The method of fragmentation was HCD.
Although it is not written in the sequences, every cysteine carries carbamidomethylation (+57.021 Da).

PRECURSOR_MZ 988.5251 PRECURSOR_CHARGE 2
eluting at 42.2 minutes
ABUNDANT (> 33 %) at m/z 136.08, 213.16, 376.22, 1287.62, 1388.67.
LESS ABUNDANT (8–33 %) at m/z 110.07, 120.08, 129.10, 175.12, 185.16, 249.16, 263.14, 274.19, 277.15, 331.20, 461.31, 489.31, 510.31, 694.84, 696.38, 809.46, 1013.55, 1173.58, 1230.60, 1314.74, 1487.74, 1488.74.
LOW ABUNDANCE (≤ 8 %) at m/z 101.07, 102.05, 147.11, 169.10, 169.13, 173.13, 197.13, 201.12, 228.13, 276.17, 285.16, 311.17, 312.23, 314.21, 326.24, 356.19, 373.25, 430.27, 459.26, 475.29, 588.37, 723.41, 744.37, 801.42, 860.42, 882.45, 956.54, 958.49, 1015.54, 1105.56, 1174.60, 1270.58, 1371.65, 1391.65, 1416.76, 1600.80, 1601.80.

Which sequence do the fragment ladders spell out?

A neutral mass of 1975.036 Da follows from the precursor at m/z 988.5251 with charge 2+.

y series, C-terminal end first, starting from the mass of water plus a proton (19.018):
y1 175.12: +156.10 = R
y2 274.19: +99.07 = V
y3 373.25: +99.06 = V
y4 510.31: +137.06 = H
y? 696.38: +186.07 = a gap (could be W, or A + D, or E + G, in either order)
y? 809.46: +113.08 = L/I
y? 1013.55: +204.09 = a gap (could be F + G, in either order)
y? 1173.58: +160.03 = C(+57.02)
y? 1230.60: +57.02 = G
y? 1287.62: +57.02 = G
y? 1388.67: +101.05 = T
y? 1487.74: +99.07 = V
Subtracting the last y ion from MH+: 488.30 = an unread stretch

Take a proton (1.007) as the start and read the b series from the N-terminus:
b2 213.16: +212.15 = a gap (could be L/I + V, in either order)
b3 376.22: +163.06 = Y
b4 489.31: +113.09 = L/I
b5 588.37: +99.06 = V

Putting the steps together: [212.15]YLVTGGC[204.09]L[186.07]HVVR. This is not a full sequence. Any L could be I.

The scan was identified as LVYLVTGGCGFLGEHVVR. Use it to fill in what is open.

Gap 212.15 -> LV (212.152)
Gap 204.09 -> GF (204.090)
Gap 186.07 -> GE (186.064)
Its calculated mass is 1975.035 Da, and the precursor gives 1975.036.

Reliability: 99%
Peak annotations: [(102.05, "Imm-E"), (110.07, "Imm-H"), (120.08, "Imm-F"), (136.08, "Imm-Y"), (173.13, "internal-VT-CO"), (175.12, "y1"), (185.16, "a2"), (201.12, "internal-VT"), (213.16, "b2"), (249.16, "internal-YL-CO"), (263.14, "internal-VY"), (274.19, "y2"), (277.15, "internal-YL"), (314.21, "internal-LVT"), (373.25, "y3"), (376.22, "b3"), (461.31, "a4"), (475.29, "internal-VYLV"), (489.31, "b4"), (510.31, "y4"), (588.37, "b5"), (694.84, "y13 2+"), (696.38, "y6"), (744.37, "y14 2+"), (809.46, "y7"), (882.45, "y16 2+"), (1013.55, "y9"), (1173.58, "y10"), (1230.60, "y11"), (1287.62, "y12"), (1371.65, "y13-NH3"), (1388.67, "y13"), (1487.74, "y14"), (1488.74, "y14 M+1")]